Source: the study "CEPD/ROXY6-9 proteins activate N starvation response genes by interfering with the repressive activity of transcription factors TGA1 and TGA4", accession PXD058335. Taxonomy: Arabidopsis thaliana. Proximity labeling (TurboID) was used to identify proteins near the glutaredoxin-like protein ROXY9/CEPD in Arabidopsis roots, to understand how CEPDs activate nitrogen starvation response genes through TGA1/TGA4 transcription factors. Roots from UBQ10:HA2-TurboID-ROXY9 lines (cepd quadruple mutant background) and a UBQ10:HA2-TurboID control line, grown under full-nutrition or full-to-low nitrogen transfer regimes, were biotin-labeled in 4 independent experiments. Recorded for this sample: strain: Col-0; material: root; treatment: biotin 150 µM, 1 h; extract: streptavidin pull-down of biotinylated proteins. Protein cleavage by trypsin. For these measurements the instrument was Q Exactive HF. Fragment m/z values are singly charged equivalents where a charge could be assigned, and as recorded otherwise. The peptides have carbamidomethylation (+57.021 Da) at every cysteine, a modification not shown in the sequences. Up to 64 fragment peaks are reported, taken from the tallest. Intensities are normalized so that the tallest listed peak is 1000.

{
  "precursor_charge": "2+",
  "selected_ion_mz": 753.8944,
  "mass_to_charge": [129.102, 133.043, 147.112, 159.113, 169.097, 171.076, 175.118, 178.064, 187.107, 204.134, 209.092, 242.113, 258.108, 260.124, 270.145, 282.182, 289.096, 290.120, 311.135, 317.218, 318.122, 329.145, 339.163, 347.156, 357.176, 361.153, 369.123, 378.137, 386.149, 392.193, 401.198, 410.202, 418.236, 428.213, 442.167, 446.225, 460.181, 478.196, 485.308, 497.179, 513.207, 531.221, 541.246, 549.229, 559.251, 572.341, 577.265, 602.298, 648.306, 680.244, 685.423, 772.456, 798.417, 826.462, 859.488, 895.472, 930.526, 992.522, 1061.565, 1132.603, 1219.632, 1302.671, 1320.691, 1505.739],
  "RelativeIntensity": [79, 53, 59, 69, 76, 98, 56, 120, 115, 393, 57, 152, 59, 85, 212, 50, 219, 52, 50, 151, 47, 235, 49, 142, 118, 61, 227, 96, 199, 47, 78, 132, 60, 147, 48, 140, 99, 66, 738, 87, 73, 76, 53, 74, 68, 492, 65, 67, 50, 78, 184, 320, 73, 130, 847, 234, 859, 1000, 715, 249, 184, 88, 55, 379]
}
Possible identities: {"VSTSAMASSISPAIGK": "near certain"}
PTMs: none
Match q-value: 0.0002
Order not shown by the fragments: V1-S2, P12-A13
Assigned peaks:
129.102 → y1-H2O
147.112 → y1
159.113 → a2
169.097 → b2-H2O
187.107 → b2
204.134 → y2
242.113 → int(TSA-H2O)
260.124 → int(TSA)
270.145 → b3-H2O
282.182 → int(PAI)
317.218 → y3
347.156 → int(STSA)
357.176 → b4-H2O
361.153 → int(SAMA)
428.213 → b5-H2O
446.225 → b5
485.308 → y5
559.251 → b6-H2O
572.341 → y6
577.265 → b6
648.306 → b7
685.423 → y7
772.456 → y8
859.488 → y9
930.526 → y10
1061.565 → y11
1132.603 → y12
1219.632 → y13
1302.671 → y14-H2O
1320.691 → y14